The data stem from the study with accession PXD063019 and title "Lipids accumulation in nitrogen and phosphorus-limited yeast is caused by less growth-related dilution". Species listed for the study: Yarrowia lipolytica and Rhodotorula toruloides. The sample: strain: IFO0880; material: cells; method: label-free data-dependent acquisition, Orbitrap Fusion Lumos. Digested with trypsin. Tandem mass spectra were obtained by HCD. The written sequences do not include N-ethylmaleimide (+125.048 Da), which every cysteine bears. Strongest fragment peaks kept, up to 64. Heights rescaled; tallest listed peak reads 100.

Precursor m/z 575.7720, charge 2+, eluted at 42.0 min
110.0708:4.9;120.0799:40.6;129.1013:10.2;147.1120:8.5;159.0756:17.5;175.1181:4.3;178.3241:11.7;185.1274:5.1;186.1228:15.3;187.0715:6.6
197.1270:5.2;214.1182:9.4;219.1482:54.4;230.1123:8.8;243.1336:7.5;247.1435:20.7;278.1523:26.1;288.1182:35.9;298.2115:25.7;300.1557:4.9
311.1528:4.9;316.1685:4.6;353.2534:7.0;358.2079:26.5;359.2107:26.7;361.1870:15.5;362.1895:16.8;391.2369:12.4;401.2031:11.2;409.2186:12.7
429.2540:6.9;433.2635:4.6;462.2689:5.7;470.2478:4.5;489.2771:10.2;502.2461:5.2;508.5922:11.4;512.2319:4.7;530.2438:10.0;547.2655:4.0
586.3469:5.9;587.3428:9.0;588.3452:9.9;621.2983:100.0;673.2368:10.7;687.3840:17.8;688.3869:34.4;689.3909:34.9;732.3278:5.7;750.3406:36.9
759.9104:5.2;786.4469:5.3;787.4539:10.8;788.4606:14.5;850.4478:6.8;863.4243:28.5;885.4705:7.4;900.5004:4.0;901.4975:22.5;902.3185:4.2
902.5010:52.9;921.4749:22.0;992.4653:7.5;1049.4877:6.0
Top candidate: TGELEPDSFR
Match probability: 99%
Theoretical neutral mass: 1149.5302 Da; Explained intensity: 34%; Cleavages seen: 7 of 9; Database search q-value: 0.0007; Neutral mass: 1149.529 Da; Residues the ladder does not order: P6-D7, S8-F9
Fragment matches:
110.0708:4.9 = ?;120.0799:40.6 = Imm-F;129.1013:10.2 = ?;147.1120:8.5 = ?;159.0756:17.5 = b2;175.1181:4.3 = y1;178.3241:11.7 = ?;185.1274:5.1 = ?;186.1228:15.3 = ?;187.0715:6.6 = ?
197.1270:5.2 = ?;214.1182:9.4 = ?;219.1482:54.4 = ?;230.1123:8.8 = ?;243.1336:7.5 = ?;247.1435:20.7 = ?;278.1523:26.1 = ?;288.1182:35.9 = b3;298.2115:25.7 = ?;300.1557:4.9 = internal GEL
311.1528:4.9 = y5(2+);316.1685:4.6 = ?;353.2534:7.0 = ?;358.2079:26.5 = ?;359.2107:26.7 = ?;361.1870:15.5 = ?;362.1895:16.8 = ?;391.2369:12.4 = ?;401.2031:11.2 = b4;409.2186:12.7 = y3
429.2540:6.9 = ?;433.2635:4.6 = ?;462.2689:5.7 = ?;470.2478:4.5 = ?;489.2771:10.2 = ?;502.2461:5.2 = a5;508.5922:11.4 = ?;512.2319:4.7 = b5-18;530.2438:10.0 = b5;547.2655:4.0 = ?
586.3469:5.9 = ?;587.3428:9.0 = ?;588.3452:9.9 = ?;621.2983:100.0 = y5;673.2368:10.7 = ?;687.3840:17.8 = ?;688.3869:34.4 = ?;689.3909:34.9 = ?;732.3278:5.7 = y6-18;750.3406:36.9 = y6
759.9104:5.2 = ?;786.4469:5.3 = ?;787.4539:10.8 = ?;788.4606:14.5 = ?;850.4478:6.8 = ?;863.4243:28.5 = y7;885.4705:7.4 = ?;900.5004:4.0 = ?;901.4975:22.5 = ?;902.3185:4.2 = ?
902.5010:52.9 = ?;921.4749:22.0 = ?;992.4653:7.5 = y8;1049.4877:6.0 = y9